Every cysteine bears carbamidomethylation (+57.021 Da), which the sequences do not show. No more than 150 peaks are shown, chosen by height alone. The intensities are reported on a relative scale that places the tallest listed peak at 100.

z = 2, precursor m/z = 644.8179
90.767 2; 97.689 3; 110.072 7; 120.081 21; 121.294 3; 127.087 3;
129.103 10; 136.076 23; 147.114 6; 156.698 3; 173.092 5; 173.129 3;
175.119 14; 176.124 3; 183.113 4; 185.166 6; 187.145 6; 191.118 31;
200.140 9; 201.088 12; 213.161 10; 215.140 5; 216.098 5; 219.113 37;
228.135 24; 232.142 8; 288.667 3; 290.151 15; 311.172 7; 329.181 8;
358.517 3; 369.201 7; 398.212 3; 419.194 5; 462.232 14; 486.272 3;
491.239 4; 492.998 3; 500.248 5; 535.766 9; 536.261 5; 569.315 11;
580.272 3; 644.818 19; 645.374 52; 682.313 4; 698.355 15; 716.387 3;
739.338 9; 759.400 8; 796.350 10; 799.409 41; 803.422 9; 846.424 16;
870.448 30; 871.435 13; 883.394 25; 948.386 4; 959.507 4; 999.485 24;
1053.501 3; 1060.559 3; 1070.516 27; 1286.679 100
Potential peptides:
1. AFAEATESLHGR (confidence 99%)
Calculated monoisotopic mass: 1287.6208 Da
Precursor mass error: +0.4 ppm
Share of listed intensity explained: 45%
Backbone bonds with an ion: 9 of 11
Protein's organism: Enterobacter cloacae
Neutral mass: 1287.621 Da
Stretches of unproven order: A1-F2, S8-L9
Ions assigned:
y7 799.409
b2 219.113
a2 191.118
y8 870.448
y10 1070.516
y9 999.485
F immonium 120.081
parent²⁺ 644.818
y6 698.355
b3 290.151
y1 175.119
int. AE 201.088
y5 569.315
y10²⁺ 535.766
y2 232.142
H immonium 110.072
y3 369.201
b4 419.194
int. AT 173.092
y9²⁺ 500.248
y9-H2O²⁺ 491.239
y10-NH3 1053.501
y1 iso1 176.124

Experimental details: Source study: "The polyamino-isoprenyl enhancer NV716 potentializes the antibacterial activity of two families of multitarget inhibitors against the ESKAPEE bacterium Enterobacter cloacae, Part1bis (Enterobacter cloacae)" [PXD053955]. The material is from Enterobacter cloacae. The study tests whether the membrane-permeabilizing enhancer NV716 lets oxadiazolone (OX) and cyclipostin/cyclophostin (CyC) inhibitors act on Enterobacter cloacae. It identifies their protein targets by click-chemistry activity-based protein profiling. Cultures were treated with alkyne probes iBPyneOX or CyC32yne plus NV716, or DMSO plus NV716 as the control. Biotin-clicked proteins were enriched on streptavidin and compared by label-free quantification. The digestion used trypsin. The peptides were measured on Q Exactive Plus. Fragment peaks have been charge-reduced to 1+ wherever their charge could be determined.